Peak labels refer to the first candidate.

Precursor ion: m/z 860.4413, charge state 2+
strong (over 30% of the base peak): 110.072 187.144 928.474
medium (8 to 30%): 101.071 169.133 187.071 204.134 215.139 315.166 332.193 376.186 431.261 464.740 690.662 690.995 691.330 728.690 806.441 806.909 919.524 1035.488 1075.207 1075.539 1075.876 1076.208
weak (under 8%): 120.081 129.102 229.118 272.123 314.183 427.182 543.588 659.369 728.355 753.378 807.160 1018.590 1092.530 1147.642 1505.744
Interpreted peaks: 101.071: imm(Q); 120.081: imm(F); 129.102: y1-H2O; 187.071: internal GE; 187.144: a2; 204.134: y2; 215.139: b2; 229.118: internal EV; 314.183: y3-H2O; 315.166: y3-NH3; 332.193: y3; 376.186: internal LFD; 431.261: y4; 659.369: y6; 753.378: y14(2+); 806.441: y7; 919.524: y8; 1018.590: y9; 1147.642: y10; 1505.744: y14
Candidates, best first:
  TLGDGEEVLFDIVQGK (99%)
Modifications: none
Elemental formula: C76H122N18O27
Monoisotopic mass: 1718.8727 Da
Backbone bonds with an ion: 9 of 15
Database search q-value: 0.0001
Source protein: Bm4155 (Bm4155, A0A0H5RZM6)
Organism: Brugia malayi

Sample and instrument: This sample is of Brugia malayi origin. Conditions of this sample: material: whole worms; time: adult male; treatment: PNGase F deglycosylation in 18O water; extract: total tryptic peptides (no enrichment). Protease for the digest: trypsin. The instrument was Q Exactive.